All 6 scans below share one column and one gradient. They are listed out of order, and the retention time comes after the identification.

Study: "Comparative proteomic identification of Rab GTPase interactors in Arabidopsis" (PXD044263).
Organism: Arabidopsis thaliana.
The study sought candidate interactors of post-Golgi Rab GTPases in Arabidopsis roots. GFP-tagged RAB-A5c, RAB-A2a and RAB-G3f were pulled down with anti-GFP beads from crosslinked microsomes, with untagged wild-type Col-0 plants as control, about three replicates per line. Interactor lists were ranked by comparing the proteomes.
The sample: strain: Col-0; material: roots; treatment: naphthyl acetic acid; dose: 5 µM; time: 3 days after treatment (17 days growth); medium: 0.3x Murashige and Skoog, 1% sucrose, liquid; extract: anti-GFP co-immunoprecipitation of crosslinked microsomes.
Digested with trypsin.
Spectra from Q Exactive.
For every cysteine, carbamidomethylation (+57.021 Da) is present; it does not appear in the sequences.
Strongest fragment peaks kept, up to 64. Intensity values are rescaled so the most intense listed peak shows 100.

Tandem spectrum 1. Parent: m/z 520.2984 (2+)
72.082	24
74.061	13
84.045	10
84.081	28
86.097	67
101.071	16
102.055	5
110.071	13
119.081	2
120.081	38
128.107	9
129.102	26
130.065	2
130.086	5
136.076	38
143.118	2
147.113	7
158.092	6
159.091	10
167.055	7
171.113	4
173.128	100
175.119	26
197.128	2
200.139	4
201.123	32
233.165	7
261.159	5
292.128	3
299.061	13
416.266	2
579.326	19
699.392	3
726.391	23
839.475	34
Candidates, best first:
- TVLFYQLR	99%
Fragment ions: 175.119: y1 +R | 416.266: y3 +QL | 579.326: y4 +Y | 726.391: y5 +F | 839.475: y6 +L | 201.123: b2 +TV | 158.092: y1-NH3 | 74.061: a1 | 173.128: a2 | 233.165: internal LF-CO | 261.159: internal LF | 292.128: internal YQ | 72.082: Imm-V | 84.045: Imm-Q-NH3 | 86.097: Imm-L/I | 101.071: Imm-Q | 120.081: Imm-F | 136.076: Imm-Y
Recorded at 64.6 min

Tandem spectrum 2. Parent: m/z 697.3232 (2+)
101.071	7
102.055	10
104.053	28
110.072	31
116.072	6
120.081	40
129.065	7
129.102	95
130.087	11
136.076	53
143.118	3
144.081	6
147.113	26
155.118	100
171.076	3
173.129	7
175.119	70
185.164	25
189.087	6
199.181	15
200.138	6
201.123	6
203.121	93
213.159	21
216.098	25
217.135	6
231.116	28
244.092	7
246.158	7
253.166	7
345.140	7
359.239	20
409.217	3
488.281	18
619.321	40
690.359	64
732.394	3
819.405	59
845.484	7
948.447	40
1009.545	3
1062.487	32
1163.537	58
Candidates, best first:
- VMTNEEAMEIAR	99%
Fragment ions: 175.119: y1 +R | 246.158: y2 +A | 359.239: y3 +I | 488.281: y4 +E | 619.321: y5 +M | 690.359: y6 +A | 819.405: y7 +E | 948.447: y8 +E | 1062.487: y9 +N | 1163.537: y10 +T | 231.116: b2 +VM | 203.121: a2 | 216.098: internal TN | 244.092: internal NE | 345.140: internal TNE | 102.055: Imm-E | 104.053: Imm-M
Recorded at 48.7 min

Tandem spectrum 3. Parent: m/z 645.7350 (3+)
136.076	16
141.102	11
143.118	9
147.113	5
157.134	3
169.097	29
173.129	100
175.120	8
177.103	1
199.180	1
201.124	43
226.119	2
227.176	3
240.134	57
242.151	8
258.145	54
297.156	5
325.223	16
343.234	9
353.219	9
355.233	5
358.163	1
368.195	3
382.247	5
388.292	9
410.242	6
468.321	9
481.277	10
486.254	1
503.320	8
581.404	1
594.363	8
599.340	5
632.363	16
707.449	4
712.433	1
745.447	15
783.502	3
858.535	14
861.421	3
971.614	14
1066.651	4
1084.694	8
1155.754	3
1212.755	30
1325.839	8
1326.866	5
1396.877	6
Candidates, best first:
- TVGIPAAIGALLLIEDKIK	99%
Fragment ions: 147.113: y1 +K | 388.292: y3 +KI | 503.320: y4 +D | 632.363: y5 +E | 745.447: y6 +I | 858.535: y7 +L | 971.614: y8 +L | 1084.694: y9 +L | 1212.755: y11 +GA | 1325.839: y12 +I | 1396.877: y13 +A | 201.124: b2 +TV | 258.145: b3 +G | 240.134: b3-H2O | 353.219: b4-H2O | 173.129: a2 | 141.102: internal PA-CO | 169.097: internal PA | 199.180: internal LL-CO | 227.176: internal LL | 242.151: internal AIG | 355.233: internal IGAL | 358.163: internal IED | 410.242: internal PAAIG | 481.277: internal PAAIGA | 486.254: internal IEDK
Recorded at 99.9 min

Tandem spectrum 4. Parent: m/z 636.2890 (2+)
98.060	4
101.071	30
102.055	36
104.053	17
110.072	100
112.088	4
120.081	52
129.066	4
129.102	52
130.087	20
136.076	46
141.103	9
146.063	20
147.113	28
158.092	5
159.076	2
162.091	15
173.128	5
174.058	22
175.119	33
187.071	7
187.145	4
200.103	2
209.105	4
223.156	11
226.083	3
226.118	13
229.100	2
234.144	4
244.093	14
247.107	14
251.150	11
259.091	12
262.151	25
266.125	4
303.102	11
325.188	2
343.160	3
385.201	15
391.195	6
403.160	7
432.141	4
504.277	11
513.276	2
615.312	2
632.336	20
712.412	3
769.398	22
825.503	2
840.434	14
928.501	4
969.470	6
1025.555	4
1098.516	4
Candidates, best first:
- [+42.0106]-MEEAHQLESR	99%
Fragment ions: 175.119: y1 +R | 262.151: y2 +S | 391.195: y3 +E | 504.277: y4 +L | 632.336: y5 +Q | 769.398: y6 +H | 385.201: y6 2+ | 840.434: y7 +A | 969.470: y8 +E | 1098.516: y9 +E | 174.058: b1 +[+42.0106]-M | 303.102: b2 +E | 432.141: b3 +E | 158.092: y1-NH3 | 615.312: y5-NH3 | 146.063: a1 | 209.105: internal AH | 259.091: internal EE | 266.125: internal HQ | 101.071: Imm-Q | 102.055: Imm-E | 104.053: Imm-M | 110.072: Imm-H | 112.088: Imm-R-NH3
Recorded at 46.1 min

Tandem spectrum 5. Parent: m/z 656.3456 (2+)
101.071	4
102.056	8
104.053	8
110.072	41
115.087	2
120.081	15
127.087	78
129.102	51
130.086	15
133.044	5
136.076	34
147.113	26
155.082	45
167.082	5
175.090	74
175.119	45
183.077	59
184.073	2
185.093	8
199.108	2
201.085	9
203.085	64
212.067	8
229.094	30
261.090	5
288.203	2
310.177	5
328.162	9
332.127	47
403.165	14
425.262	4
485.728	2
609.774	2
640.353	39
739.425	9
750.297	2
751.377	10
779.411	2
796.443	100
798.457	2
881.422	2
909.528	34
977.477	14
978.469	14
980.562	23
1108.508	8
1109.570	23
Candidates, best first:
- AMEALGVSQHIR	99%
Fragment ions: 175.119: y1 +R | 288.203: y2 +I | 425.262: y3 +H | 640.353: y5 +SQ | 739.425: y6 +V | 796.443: y7 +G | 909.528: y8 +L | 980.562: y9 +A | 203.085: b2 +AM | 332.127: b3 +E | 403.165: b4 +A | 779.411: y7-NH3 | 175.090: a2 | 183.077: internal EA-H2O | 201.085: internal EA | 261.090: internal ME | 101.071: Imm-Q | 102.056: Imm-E | 104.053: Imm-M | 110.072: Imm-H
Recorded at 42.7 min

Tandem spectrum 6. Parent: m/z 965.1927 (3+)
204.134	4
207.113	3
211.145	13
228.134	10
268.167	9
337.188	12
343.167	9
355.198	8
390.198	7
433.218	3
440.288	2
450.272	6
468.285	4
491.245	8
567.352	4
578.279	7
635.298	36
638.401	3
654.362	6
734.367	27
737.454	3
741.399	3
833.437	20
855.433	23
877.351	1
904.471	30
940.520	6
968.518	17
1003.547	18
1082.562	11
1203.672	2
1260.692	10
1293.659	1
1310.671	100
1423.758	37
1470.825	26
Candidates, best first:
- ADRPTLSNINLDIPLGSLVAVVGSTGEGK	99%
Fragment ions: 204.134: y2 +GK | 390.198: y4 +GE | 491.245: y5 +T | 578.279: y6 +S | 635.298: y7 +G | 734.367: y8 +V | 833.437: y9 +V | 904.471: y10 +A | 1003.547: y11 +V | 1203.672: y13 +SL | 1260.692: y14 +G | 1470.825: y16 +PL | 343.167: b3 +ADR | 654.362: b6 +PTL | 741.399: b7 +S | 855.433: b8 +N | 968.518: b9 +I | 1082.562: b10 +N | 1310.671: b12 +LD | 1423.758: b13 +I | 1293.659: b12-NH3 | 940.520: a9 | 211.145: internal IP | 228.134: internal NI | 268.167: internal PLG | 355.198: internal PLGS | 468.285: internal PLGSL | 567.352: internal PLGSLV
Recorded at 97.4 min